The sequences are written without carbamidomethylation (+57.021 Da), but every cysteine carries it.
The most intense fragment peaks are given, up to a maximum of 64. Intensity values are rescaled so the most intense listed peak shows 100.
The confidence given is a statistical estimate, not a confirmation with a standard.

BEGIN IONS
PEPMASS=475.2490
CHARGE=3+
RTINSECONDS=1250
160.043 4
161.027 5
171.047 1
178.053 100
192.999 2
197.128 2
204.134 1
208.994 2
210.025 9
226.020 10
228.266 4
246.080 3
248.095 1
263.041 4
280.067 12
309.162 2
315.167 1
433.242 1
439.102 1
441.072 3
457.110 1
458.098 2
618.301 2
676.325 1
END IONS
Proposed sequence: QLQHQLNETQGK
How sure: 90%
Chemical formula: C59H98N20O21 | Monoisotopic mass: 1422.7215 Da | Explained intensity: 5% | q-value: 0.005 | Precursor neutral mass: 1422.725 Da
What each peak is: 204.134: y2, 309.162: b5-18^2, 315.167: y3-17, 433.242: y4, 618.301: b5-17, 676.325: y6

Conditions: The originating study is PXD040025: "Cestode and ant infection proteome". The sample is from Temnothorax nylanderi. Proteins were subjected to digestion with trypsin. Instrument: Q Exactive HF (fragmentation by HCD).